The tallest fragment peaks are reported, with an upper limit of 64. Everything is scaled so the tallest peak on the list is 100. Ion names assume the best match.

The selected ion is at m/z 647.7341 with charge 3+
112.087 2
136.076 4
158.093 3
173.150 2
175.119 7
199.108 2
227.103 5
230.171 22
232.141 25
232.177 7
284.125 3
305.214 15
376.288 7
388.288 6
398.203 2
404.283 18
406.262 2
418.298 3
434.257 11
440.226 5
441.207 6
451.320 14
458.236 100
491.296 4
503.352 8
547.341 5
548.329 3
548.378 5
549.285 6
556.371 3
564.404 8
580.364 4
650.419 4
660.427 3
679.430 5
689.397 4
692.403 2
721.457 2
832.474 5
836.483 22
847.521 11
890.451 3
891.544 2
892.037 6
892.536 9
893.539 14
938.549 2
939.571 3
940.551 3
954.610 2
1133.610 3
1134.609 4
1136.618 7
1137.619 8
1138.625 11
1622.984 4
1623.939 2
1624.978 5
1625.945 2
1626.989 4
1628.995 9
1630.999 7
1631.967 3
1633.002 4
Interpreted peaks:
  305.214 intact tag
  406.262 a1
  434.257 b1
  451.320 y1
  491.296 b3++
  549.285 b2
  564.404 y2
  679.430 y3
  689.397 b7++
  847.521 y5
Possible peptides:
- [TMTpro]-EDK[TMTpro]LPADLK[TMTpro] (90%)
Mass error: +2.1 ppm
Cleavages seen: 7 of 8
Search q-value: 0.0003
Order taken from the database: P5-A6
Another precursor seems to contribute: [TMTpro]-VVFADPEGR (2+, m/z 647.36): y1 175.119, y2 232.141, y4 458.236, b2 503.352, b3 650.419, b4 721.457, b5 836.483

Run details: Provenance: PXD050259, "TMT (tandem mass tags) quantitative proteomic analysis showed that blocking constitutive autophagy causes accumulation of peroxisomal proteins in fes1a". The sample was prepared from Arabidopsis thaliana. Sample details: material: seedlings; medium: MS solid medium. For digestion, trypsin was used. The peptide ions were fragmented by HCD; the mass spectrometer was Q Exactive HF.